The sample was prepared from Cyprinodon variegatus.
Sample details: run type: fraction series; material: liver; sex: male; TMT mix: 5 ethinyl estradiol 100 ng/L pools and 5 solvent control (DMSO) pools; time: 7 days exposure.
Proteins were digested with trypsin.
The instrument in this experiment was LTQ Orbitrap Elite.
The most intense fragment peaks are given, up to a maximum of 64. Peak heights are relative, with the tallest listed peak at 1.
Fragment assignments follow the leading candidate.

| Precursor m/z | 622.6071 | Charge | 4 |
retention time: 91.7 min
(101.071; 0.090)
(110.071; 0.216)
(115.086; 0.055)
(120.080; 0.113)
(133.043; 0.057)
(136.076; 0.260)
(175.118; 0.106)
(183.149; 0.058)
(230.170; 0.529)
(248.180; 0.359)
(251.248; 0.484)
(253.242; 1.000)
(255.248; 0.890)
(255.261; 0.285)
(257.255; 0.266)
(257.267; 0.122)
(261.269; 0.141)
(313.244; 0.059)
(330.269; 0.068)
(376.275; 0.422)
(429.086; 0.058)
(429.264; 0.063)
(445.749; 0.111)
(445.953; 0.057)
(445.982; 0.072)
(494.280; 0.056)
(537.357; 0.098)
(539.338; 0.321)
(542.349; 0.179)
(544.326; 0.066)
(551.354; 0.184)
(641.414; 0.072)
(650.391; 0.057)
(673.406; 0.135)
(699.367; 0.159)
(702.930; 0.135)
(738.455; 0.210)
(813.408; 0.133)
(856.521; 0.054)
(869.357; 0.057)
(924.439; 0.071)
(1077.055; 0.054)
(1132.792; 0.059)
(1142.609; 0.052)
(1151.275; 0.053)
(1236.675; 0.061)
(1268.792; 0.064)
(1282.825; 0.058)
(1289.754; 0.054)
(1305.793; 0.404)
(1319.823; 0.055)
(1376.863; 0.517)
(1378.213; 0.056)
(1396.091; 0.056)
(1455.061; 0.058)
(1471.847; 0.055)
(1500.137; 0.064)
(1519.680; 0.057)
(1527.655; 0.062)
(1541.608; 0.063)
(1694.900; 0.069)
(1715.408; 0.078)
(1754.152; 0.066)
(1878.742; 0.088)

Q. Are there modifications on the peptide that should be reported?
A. Yes; a TMT 6/10/11-plex tag on K2, a TMT 6/10/11-plex tag on K6, carbamidomethylation on C14 and a TMT 6/10/11-plex tag on K16.

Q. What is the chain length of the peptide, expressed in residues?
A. 16 residues in total.

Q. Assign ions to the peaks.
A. 376.275 -> y1, 539.338 -> y2, 699.367 -> y3, 813.408 -> y4, 673.406 -> b4, 551.354 -> b6++, 1305.793 -> b8, 702.930 -> b9++, 738.455 -> b10++, 924.439 -> y5-NH3, 542.349 -> b6-H2O++, 544.326 -> DAK(+229.16) internal, 101.071 -> imm(Q), 120.080 -> imm(F), 133.043 -> imm(C(cam)), 136.076 -> imm(Y), 230.170 -> whole tag

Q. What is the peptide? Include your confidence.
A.
1) SK(+229.16)LDAK(+229.16)FGVAAQNC(+57.02)YK(+229.16)	99%

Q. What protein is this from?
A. Triosephosphate isomerase (A0A3Q2DJX4), residues 52 to 67.

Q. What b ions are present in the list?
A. b4, b6, b8, b9 and b10.